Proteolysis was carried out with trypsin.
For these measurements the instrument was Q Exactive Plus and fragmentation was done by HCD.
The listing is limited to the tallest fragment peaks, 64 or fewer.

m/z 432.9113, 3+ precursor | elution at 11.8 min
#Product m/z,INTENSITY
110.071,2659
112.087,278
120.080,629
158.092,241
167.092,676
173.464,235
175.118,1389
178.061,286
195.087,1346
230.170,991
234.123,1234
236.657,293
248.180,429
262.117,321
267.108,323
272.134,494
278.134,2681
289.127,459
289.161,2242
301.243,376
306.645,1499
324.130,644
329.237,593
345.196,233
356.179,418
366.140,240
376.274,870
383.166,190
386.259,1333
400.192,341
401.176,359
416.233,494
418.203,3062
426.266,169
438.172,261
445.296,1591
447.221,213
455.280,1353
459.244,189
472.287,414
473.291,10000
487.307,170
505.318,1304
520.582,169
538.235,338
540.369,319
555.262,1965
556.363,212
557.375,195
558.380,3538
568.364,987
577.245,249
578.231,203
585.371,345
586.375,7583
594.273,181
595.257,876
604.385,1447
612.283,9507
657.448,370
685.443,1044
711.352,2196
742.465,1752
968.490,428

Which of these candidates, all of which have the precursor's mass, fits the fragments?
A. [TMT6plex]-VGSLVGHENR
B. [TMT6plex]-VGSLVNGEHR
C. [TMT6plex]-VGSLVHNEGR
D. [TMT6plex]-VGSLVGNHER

Answer: A
Number of matched b and y ions: 16 for A, 11 for B, 11 for C and 14 for D.

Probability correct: 99%
Matched peaks: y1 175.118; y2 289.161; y3 418.203; y4 555.262; y4(2+) 278.134; y5 612.283; y5(2+) 306.645; y6 711.352; y6(2+) 356.179; y9 968.490; b1 329.237; b2 386.259; b3 473.291; b4 586.375; b5 685.443; b6 742.465; y1-NH3 158.092; y2-NH3 272.134; y3-H2O 400.192; y3-NH3 401.176; y4-NH3 538.235; y5-H2O 594.273; y5-NH3 595.257; b3-H2O 455.280; b4-H2O 568.364; a1 301.243; a3 445.296; a4 558.380; a5 657.448; int GH-CO 167.092; int GH 195.087; int HE 267.108; int GHE 324.130; int GHEN 438.172; imm. H 110.071; imm. R-NH3 112.087; cleaved tag 230.170